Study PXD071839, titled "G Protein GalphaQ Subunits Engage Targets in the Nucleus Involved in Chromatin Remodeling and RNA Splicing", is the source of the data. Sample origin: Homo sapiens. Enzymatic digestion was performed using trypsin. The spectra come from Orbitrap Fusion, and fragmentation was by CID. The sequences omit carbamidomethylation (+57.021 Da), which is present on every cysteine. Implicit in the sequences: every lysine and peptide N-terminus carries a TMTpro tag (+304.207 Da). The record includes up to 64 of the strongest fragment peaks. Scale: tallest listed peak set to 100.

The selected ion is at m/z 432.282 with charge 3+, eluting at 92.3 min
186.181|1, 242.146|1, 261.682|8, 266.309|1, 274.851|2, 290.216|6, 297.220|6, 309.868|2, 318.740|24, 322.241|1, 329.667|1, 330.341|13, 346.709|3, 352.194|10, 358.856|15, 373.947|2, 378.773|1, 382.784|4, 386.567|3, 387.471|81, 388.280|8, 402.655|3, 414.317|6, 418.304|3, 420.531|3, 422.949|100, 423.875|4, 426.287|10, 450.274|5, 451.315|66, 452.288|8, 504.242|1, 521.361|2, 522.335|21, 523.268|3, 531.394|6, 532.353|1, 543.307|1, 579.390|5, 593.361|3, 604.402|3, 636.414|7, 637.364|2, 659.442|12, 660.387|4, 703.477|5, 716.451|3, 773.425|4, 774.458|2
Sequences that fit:
#1 ILQGGAK, 99%
Modifications: only the fixed ones
Theoretical neutral mass: 1293.8266 Da
Matched intensity: 25%
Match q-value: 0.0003
From protein: Stomatin (STOM, P27105)
Protein positions: 71-77
Order not shown by the fragments: none
Assignments: 451.315 = y1; 261.682 = y2++; 579.390 = y3; 636.414 = y4; 418.304 = b1; 531.394 = b2; 659.442 = b3; 716.451 = b4; 426.287 = prec-H2O+++